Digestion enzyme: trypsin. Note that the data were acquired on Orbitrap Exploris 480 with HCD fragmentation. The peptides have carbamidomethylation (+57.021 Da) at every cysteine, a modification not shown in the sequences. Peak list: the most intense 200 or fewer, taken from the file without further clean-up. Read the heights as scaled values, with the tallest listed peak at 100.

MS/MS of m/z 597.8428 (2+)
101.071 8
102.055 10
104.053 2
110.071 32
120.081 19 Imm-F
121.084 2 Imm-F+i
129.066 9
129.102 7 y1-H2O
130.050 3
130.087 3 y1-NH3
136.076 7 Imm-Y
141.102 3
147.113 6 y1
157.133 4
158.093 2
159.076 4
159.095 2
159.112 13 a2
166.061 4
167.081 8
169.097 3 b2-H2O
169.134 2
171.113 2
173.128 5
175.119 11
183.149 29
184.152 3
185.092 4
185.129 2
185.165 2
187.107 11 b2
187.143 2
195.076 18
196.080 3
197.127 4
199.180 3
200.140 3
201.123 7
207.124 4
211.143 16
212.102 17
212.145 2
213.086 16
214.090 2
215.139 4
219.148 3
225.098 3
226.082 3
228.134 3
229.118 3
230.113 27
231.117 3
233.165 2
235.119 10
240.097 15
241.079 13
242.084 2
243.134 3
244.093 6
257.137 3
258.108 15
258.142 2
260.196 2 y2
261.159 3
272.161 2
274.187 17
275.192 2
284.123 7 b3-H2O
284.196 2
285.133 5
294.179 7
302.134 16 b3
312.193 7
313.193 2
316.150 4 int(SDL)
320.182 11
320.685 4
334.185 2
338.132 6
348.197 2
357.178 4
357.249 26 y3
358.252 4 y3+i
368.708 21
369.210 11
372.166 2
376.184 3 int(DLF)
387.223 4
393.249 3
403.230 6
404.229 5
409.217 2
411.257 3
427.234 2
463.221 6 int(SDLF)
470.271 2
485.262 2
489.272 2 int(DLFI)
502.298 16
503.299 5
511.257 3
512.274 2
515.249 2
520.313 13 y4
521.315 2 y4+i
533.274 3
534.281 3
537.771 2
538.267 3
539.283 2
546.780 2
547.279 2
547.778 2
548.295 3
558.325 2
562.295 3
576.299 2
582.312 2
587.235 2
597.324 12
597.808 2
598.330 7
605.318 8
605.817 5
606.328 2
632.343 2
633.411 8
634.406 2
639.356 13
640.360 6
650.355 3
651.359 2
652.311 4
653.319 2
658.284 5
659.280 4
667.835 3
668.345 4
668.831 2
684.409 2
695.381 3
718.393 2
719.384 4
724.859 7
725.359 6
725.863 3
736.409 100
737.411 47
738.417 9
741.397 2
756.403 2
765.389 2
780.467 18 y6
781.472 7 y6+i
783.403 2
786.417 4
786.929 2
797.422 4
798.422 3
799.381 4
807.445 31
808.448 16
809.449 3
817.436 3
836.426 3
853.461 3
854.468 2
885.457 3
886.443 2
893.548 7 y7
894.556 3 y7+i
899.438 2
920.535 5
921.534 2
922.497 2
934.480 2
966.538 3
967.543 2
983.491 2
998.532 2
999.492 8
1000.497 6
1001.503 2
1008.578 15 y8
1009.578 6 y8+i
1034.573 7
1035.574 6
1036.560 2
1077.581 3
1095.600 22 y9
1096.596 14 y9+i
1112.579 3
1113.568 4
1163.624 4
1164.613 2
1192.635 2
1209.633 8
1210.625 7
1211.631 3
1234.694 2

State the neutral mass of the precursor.
Subtract 1.00728 from the m/z and multiply the result by 2: 1193.671 Da.

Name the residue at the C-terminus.
Lysine [K].

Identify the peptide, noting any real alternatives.
VSDLFIYPLK [0.99]
Probable second peptide in the scan: QEPLTVFHSALENIAPHVEVR [z=4] - 175.119 = y1; 258.108 = b2; 274.187 = y2; 403.230 = y3; 502.298 = y4; 639.356 = y5; 736.409 = y6; 807.445 = y7; 920.535 = y8; 1034.573 = y9